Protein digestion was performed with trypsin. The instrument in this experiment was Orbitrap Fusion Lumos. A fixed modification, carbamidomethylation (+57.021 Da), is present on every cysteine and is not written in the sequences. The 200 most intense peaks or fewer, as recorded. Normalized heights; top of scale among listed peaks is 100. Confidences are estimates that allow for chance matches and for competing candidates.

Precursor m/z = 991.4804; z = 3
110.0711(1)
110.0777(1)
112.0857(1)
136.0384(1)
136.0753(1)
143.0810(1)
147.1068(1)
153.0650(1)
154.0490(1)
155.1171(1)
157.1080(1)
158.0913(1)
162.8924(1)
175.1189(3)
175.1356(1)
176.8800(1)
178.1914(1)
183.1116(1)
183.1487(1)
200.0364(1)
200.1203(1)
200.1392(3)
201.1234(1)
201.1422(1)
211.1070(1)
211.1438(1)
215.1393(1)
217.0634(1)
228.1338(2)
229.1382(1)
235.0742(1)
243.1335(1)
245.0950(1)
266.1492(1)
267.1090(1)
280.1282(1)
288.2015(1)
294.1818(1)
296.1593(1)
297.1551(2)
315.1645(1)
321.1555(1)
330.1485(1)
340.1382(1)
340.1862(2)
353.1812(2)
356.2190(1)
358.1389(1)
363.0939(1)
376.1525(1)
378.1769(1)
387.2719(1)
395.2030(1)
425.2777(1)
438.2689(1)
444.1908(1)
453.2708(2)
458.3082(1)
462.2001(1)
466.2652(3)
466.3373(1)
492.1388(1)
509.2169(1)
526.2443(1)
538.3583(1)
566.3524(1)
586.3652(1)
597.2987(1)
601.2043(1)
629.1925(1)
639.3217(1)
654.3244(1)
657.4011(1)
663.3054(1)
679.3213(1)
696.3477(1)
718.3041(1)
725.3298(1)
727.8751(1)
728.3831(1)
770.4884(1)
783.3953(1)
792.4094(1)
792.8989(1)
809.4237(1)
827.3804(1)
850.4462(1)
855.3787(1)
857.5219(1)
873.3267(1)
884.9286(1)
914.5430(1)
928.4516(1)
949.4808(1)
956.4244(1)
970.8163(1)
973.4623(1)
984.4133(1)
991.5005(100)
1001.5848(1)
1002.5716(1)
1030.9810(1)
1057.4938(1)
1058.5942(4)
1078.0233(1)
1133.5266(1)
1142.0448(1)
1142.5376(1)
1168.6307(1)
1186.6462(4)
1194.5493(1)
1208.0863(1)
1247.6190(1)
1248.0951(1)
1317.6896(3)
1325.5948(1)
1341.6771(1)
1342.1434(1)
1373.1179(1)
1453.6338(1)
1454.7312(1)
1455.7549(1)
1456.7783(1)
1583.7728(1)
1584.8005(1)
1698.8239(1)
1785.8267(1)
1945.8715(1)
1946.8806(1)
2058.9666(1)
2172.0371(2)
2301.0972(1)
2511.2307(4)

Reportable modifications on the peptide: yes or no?
Yes, the peptide has oxidation on M4.

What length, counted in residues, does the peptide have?
Peptide length = 27 residues.

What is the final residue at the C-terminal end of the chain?
Arginine [R].

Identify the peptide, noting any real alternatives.
NLSM[Oxidation]PLELICSDEHMQGSGSLAQAVIR
Reliability: confident
Could also be: nothing close

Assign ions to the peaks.
- 175.12: y1
- 288.20: y2
- 387.27: y3
- 458.31: y4
- 586.37: y5
- 657.40: y6
- 770.49: y7
- 857.52: y8
- 914.54: y9
- 1001.58: y10
- 1058.59: y11
- 1186.65: y12
- 1317.69: y13
- 1454.73: y14
- 727.88: y14 2+
- 1583.77: y15
- 792.41: y15 2+
- 1698.82: y16
- 1785.83: y17
- 1945.87: y18
- 973.46: y18 2+
- 2058.97: y19
- 2172.04: y20
- 2301.10: y21
- 2511.23: y23
- 228.13: b2
- 315.16: b3
- 462.20: b4
- 157.11: y1-H2O
- 158.09: y1-NH3
- 1168.63: y12-H2O
- 783.40: y15-H2O 2+
- 884.93: y17-NH3 2+
- 1078.02: y20-NH3 2+
- 1142.04: y21-H2O 2+
- 1247.62: y23-NH3 2+
- 211.11: b2-NH3
- 297.16: b3-H2O
- 444.19: b4-H2O
- 654.32: b6-H2O
- 200.14: a2
- 183.11: internal-LS-H2O
- 183.15: internal-PL-CO
- 201.12: internal-LS
- 211.14: internal-PL
- 215.14: internal-LE-CO
- 217.06: internal-SM[Oxidation]-H2O
- 235.07: internal-SM[Oxidation]
- 243.13: internal-LE
- 245.10: internal-M[Oxidation]P
- 267.11: internal-EH
- 340.19: internal-PLE
- 356.22: internal-LEL
- 363.09: internal-CSD
- 453.27: internal-PLEL
- 492.14: internal-CSDE
- 566.35: internal-PLELI
- 110.07: imm H
- 112.09: imm R-NH3
- 201.14: a2 M+1
- 229.14: b2 M+1
- 728.38: y14 2+ M+1
- 1142.54: y21-H2O 2+ M+1

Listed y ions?
y1, y2, y3, y4, y5, y6, y7, y8, y9, y10, y11, y12, y13, y14, y15, y16, y17, y18, y19, y20, y21 and y23.

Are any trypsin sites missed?
Zero.

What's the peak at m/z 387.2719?
The signal at m/z 387.2719 is annotated y3: the last 3 residues (VIR), charge 1+.